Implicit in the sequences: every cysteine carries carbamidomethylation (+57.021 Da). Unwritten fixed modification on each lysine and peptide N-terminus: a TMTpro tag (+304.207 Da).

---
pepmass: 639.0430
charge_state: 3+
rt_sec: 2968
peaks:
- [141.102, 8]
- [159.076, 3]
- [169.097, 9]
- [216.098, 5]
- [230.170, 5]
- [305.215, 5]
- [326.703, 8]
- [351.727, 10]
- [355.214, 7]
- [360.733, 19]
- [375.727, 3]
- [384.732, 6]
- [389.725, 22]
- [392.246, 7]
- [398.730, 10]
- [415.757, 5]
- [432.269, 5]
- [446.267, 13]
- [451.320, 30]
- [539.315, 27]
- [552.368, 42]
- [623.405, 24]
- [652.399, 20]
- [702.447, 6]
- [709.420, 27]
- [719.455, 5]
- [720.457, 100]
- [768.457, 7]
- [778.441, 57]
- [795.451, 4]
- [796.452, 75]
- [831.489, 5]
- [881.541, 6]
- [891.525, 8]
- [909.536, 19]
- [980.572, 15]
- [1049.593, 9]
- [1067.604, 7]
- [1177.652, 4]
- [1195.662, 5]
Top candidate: SFLGSLASQPATK
Estimated probability: 0.99
Alternative assignments: none in contention
Modifications: only the fixed ones; Precursor error: +0.0 ppm; Bond coverage: 12 of 12; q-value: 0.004; Protein: Acetyl-CoA acetyltransferase, mitochondrial (Acat1, Q8QZT1); Species: Mus musculus; Observed mass: 1914.107 Da
What each peak is: 141.10 (int PA-CO) | 159.08 (int AS) | 169.10 (int PA) | 216.10 (int SQ) | 305.22 (whole tag) | 351.73 (y4-H2O^2+) | 360.73 (y4^2+) | 392.25 (b1) | 415.76 (y5-H2O^2+) | 451.32 (y1) | 539.32 (b2) | 552.37 (y2) | 623.41 (y3) | 652.40 (b3) | 702.45 (y4-H2O) | 709.42 (b4) | 720.46 (y4) | 768.46 (a5) | 778.44 (b5-H2O) | 796.45 (b5) | 831.49 (y5-NH3) | 881.54 (a6) | 891.53 (b6-H2O) | 909.54 (b6) | 980.57 (b7) | 1049.59 (b8-H2O) | 1067.60 (b8) | 1177.65 (b9-H2O) | 1195.66 (b9)

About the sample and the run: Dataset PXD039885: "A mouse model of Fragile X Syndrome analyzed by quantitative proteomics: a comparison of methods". Biological source: Mus musculus. Experimental condition: material: cerebellum; tmt mix: wild type and Fmr1 knockout. Digest: trypsin. Fragmentation by HCD; spectra measured on Orbitrap Eclipse.